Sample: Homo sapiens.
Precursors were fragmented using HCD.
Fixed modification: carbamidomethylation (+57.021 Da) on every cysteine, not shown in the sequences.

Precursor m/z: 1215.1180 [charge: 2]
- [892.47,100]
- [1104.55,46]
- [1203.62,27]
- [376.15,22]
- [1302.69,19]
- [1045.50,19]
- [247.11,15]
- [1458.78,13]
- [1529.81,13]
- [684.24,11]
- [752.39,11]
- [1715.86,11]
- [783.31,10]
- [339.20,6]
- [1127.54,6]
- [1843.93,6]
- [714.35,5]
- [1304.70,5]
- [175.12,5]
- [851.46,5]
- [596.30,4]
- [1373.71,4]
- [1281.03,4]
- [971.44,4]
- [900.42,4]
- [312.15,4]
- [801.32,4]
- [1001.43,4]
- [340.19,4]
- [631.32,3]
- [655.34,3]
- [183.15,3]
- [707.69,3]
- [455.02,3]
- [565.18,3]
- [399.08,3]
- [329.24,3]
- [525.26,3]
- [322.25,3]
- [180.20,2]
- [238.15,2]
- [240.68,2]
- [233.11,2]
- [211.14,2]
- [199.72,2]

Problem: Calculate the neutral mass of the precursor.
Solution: A neutral mass of 2428.221 Da follows from (m/z − 1.00728) × 2.

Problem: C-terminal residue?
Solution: The residue is arginine (R).

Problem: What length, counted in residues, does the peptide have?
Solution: 23 amino acid residues.

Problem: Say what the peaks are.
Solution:
y_1: 175.12
y_8: 892.47
y_10: 1104.55
y_11: 1203.62
y_12: 1302.69
y_14: 1458.78
y_15: 1529.81
y_17: 1715.86
y_18: 1843.93
b_2: 247.11
b_3: 376.15
b_6: 714.35
b_8: 900.42
b_9: 971.44
b_11: 1127.54
b_3-CH4SO: 312.15
int PI-CO: 183.15
int PI: 211.14
int PIQ: 339.20
int EPI: 340.19
int PIQGE: 525.26

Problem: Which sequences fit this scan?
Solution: M[Oxidation]VEPIQGEAGVVVPDPGYLMGVR, probability 99%

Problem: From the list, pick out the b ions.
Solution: b2, b3, b6, b8, b9 and b11.

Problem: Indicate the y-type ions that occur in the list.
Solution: y1, y8, y10, y11, y12, y14, y15, y17 and y18.

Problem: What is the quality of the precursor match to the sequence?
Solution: Since the calculated m/z is 1215.1138, the error works out to +3.5 ppm.

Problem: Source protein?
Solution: Ornithine aminotransferase, mitochondrial (OAT, P04181), residues 228 to 250.